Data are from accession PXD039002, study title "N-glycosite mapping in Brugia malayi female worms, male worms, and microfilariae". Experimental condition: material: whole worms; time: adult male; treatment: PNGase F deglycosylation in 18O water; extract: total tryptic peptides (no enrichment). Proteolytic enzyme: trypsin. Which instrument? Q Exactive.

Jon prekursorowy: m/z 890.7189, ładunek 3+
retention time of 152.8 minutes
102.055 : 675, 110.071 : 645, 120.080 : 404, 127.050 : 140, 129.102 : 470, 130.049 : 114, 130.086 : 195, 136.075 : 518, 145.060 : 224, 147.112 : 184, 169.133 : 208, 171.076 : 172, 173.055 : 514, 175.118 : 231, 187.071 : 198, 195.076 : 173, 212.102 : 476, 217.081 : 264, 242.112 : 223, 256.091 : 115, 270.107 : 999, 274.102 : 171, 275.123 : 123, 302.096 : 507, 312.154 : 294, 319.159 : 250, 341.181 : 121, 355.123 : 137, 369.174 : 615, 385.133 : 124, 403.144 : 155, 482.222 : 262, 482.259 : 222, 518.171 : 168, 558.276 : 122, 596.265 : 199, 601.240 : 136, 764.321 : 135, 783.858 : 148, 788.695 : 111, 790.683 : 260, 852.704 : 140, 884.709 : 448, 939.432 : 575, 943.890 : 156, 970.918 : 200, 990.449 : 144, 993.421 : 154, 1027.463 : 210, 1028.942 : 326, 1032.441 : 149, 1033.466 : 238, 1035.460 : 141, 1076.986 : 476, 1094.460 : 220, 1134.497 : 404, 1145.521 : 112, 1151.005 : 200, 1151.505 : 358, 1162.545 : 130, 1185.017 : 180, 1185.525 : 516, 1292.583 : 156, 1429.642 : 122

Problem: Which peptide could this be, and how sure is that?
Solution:
1. DGETDSSTPVDHHFIC[Carbamidomethyl]YLNYGDK | 99%

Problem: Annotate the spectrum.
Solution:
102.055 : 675 [E immonium], 110.071 : 645 [H immonium], 120.080 : 404 [F immonium], 127.050 : 140 [?], 129.102 : 470 [y1-H2O+], 130.049 : 114 [?], 130.086 : 195 [y1-NH3+], 136.075 : 518 [Y immonium], 145.060 : 224 [a2+], 147.112 : 184 [y1+], 169.133 : 208 [?], 171.076 : 172 [?], 173.055 : 514 [b2+], 175.118 : 231 [?], 187.071 : 198 [int GE], 195.076 : 173 [?], 212.102 : 476 [?], 217.081 : 264 [int TD], 242.112 : 223 [?], 256.091 : 115 [?], 270.107 : 999 [?], 274.102 : 171 [a3+], 275.123 : 123 [int HH], 302.096 : 507 [b3+], 312.154 : 294 [int PVD], 319.159 : 250 [y3+], 341.181 : 121 [?], 355.123 : 137 [?], 369.174 : 615 [?], 385.133 : 124 [b4-H2O+], 403.144 : 155 [b4+], 482.222 : 262 [y4+], 482.259 : 222 [?], 518.171 : 168 [b5+], 558.276 : 122 [?], 596.265 : 199 [y5+], 601.240 : 136 [?], 764.321 : 135 [?], 783.858 : 148 [y12++], 788.695 : 111 [?], 790.683 : 260 [?], 852.704 : 140 [?], 884.709 : 448 [prec-H2O+++], 939.432 : 575 [y15++], 943.890 : 156 [?], 970.918 : 200 [?], 990.449 : 144 [?], 993.421 : 154 [?], 1027.463 : 210 [?], 1028.942 : 326 [b18-H2O++], 1032.441 : 149 [y8+], 1033.466 : 238 [y17++], 1035.460 : 141 [?], 1076.986 : 476 [y18++], 1094.460 : 220 [?], 1134.497 : 404 [y19++], 1145.521 : 112 [y9+], 1151.005 : 200 [?], 1151.505 : 358 [?], 1162.545 : 130 [?], 1185.017 : 180 [y20++], 1185.525 : 516 [?], 1292.583 : 156 [y10+], 1429.642 : 122 [y11+]

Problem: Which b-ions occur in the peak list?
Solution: b2, b3, b4 and b5.

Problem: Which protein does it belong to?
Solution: Ubiquitin carboxyl-terminal hydrolase (Bm13846, A0A0H5S0S1), residues 154 to 176.

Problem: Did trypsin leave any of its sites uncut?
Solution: No.

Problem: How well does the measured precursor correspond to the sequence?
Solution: The m/z should be 890.7186 in theory, so the error is +0.3 ppm.